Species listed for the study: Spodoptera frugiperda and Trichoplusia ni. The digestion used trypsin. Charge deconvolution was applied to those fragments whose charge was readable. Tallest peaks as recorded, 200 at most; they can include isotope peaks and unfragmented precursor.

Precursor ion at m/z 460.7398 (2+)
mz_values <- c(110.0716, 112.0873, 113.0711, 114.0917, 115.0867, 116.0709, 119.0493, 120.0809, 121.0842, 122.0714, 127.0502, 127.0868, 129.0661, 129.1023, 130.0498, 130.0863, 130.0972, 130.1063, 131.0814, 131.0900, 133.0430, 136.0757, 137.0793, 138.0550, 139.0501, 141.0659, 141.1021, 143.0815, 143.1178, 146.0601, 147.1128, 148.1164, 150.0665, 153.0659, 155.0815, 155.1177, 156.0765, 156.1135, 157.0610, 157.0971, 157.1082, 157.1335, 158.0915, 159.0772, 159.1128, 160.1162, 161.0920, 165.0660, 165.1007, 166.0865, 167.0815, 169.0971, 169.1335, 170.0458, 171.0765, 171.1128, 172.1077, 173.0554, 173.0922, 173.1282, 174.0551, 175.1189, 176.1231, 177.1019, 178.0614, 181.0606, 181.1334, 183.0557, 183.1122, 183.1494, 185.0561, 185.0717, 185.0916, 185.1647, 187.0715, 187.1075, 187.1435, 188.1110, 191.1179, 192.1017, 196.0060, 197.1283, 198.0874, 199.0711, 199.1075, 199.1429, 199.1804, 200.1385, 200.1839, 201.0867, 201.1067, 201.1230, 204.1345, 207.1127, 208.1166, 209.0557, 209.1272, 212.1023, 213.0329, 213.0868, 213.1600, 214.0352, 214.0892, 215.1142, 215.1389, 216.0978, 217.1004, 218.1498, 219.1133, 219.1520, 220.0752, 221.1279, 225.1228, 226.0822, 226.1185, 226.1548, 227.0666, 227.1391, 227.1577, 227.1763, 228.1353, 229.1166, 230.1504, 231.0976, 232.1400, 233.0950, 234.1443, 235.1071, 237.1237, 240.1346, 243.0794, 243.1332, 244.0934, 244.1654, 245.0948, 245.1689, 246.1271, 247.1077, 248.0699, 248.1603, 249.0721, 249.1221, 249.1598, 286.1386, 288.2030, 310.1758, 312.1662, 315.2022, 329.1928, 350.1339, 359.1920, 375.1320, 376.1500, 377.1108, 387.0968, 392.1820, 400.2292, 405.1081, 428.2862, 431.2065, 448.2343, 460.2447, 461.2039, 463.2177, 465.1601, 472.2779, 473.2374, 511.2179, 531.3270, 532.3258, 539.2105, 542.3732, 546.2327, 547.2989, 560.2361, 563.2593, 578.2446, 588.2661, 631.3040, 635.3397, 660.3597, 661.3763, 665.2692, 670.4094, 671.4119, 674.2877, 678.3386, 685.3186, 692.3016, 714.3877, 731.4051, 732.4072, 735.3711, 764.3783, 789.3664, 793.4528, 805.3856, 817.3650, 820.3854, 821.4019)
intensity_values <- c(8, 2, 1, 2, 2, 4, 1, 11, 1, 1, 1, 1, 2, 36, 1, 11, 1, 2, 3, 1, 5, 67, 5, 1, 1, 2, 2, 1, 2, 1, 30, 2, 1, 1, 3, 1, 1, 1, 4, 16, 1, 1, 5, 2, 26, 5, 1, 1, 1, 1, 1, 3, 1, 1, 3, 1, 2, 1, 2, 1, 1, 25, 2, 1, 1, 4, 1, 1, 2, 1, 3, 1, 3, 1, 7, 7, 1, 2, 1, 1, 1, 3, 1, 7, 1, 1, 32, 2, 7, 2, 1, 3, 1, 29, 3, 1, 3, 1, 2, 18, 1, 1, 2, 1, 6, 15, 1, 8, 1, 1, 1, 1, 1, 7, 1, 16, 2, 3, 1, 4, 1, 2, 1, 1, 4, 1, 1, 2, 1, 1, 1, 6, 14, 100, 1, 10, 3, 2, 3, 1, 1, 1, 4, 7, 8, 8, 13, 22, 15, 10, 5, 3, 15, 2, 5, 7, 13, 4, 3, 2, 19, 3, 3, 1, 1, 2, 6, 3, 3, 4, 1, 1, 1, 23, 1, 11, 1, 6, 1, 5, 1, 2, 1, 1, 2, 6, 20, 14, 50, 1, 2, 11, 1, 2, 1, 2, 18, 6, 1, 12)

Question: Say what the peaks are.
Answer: [(129.10, "a2"), (130.09, "y1-NH3"), (136.08, "Imm-Y"), (137.08, "Imm-Y M+1"), (147.11, "y1"), (148.12, "y1 M+1"), (157.10, "b2"), (226.15, "y2-H2O"), (227.14, "y2-NH3"), (227.16, "y2-H2O M+1"), (244.17, "y2"), (245.17, "y2 M+1"), (286.14, "b3"), (350.13, "internal-GEY"), (359.19, "y3"), (392.18, "internal-YLD"), (463.22, "internal-GEYL"), (472.28, "y4"), (635.34, "y5"), (764.38, "y6"), (821.40, "y7")]

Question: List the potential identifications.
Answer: VGEYLDPK
Certainty: high

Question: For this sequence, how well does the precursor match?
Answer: The theoretical value, m/z 460.7398, yields a relative error of -0.1 ppm.

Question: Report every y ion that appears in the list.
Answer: y1, y2, y3, y4, y5, y6 and y7.